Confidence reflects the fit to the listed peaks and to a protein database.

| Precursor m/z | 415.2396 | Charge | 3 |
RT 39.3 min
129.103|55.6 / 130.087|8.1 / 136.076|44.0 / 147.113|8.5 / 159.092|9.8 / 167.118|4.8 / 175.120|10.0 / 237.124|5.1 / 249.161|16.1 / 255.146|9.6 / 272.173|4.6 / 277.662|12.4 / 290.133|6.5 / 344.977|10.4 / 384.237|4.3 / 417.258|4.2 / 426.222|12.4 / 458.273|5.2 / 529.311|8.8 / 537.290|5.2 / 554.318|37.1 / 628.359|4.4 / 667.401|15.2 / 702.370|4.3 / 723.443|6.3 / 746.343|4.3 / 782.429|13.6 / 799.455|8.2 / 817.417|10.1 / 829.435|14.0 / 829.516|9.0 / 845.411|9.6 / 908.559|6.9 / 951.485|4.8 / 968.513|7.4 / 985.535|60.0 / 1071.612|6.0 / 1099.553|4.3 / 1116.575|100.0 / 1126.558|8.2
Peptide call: ATYGKFKVTTK
Probability: 90%
Mass error: -0.2 ppm
Share of listed intensity explained: 24%
Bond coverage: 4 of 10
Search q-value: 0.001
Species: Homo sapiens
Measured neutral mass: 1242.697 Da
Fragment matches: y1 = 147.113, y6 = 723.443, y8 = 908.559, y9 = 1071.612, y1-H2O = 129.103, y1-NH3 = 130.087, y7-H2O++ = 417.258, imm(Y) = 136.076

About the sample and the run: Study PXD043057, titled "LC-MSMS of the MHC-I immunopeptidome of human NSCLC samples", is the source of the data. Material from Homo sapiens was analysed. Conditions of this sample: material: lung tumor tissue; clinical group: non-small cell lung carcinoma; extract: MHC class I immunoprecipitation (W6/32), eluted peptides. The peptides went into the measurement without being digested by a protease. Acquisition was done on orbitrap.